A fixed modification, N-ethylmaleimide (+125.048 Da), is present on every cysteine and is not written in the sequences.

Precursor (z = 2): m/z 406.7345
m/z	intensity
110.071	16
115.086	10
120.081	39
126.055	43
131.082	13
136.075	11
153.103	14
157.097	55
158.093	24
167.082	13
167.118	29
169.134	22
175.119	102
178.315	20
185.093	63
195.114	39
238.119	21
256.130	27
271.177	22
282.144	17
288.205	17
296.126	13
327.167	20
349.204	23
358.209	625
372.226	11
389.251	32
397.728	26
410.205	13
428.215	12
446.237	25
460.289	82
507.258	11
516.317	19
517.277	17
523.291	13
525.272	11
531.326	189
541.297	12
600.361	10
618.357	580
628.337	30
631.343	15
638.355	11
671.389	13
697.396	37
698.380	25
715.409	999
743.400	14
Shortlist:
1. PPSAATLR	0.99
Modified residues: none
Monoisotopic mass: 811.4552 Da
Precursor error: -0.9 ppm
Explained intensity: 89%
Neutral mass: 811.454 Da
Fragment assignments: y1 (175.119); y2 (288.205); y3 (389.251); y4 (460.289); y5 (531.326); y6 (618.357); y7 (715.409); y7++ (358.209); b2 (195.114); b3 (282.144); b6 (525.272); b7 (638.355); y1-NH3 (158.093); y2-NH3 (271.177); y3-NH3 (372.226); y7-H2O (697.396); y7-NH3 (698.380); y7-H2O++ (349.204); b6-H2O (507.258); a2 (167.118); prec-H2O++ (397.728); internal PS-CO (157.097); internal PS-H2O (167.082); internal PS (185.093); internal PSA-H2O (238.119); internal PSA (256.130); internal PSAA (327.167); internal PSAAT (428.215); internal PSAATL (541.297)

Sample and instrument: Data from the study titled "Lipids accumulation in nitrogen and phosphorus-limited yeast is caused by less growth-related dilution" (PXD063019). The study's record names Yarrowia lipolytica and Rhodotorula toruloides. Sample details: strain: IFO0880; material: cells; method: label-free data-dependent acquisition, Orbitrap Fusion Lumos. Digestion enzyme: trypsin. Fragmented by HCD.